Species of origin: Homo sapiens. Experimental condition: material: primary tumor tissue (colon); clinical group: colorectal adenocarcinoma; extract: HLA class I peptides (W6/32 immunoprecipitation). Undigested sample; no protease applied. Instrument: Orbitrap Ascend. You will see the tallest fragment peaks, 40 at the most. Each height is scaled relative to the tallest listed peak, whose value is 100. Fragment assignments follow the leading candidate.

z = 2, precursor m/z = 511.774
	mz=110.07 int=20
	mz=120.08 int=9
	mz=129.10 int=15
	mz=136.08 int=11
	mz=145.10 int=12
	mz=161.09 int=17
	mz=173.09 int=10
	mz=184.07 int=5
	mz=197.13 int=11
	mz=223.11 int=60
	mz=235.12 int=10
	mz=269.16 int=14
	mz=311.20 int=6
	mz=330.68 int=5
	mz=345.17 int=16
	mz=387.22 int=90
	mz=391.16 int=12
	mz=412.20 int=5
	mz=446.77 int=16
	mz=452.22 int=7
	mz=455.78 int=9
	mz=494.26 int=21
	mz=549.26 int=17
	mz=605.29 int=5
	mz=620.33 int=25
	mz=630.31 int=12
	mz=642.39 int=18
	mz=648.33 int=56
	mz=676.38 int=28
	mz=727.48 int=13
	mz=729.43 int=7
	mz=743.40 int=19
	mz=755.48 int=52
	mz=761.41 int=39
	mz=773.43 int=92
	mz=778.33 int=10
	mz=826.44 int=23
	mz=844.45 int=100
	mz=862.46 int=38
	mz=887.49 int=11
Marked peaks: 161.09 is y2 +AA; 235.12 is b2 +HP; 549.26 is b4 +QW; 648.33 is b5 +V; 761.41 is b6 +L; 862.46 is b7 +T; 345.17 is b3-H2O; 630.31 is b5-H2O; 743.40 is b6-H2O; 844.45 is b7-H2O; 620.33 is a5; 412.20 is internal-PQW; 110.07 is imm. H
ID: HPQWVLTAA
ID confidence: very strong
Modified residues: none
Matched intensity: 40%
Backbone bonds with an ion: 5 of 8
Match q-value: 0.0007
Precursor neutral mass: 1021.533 Da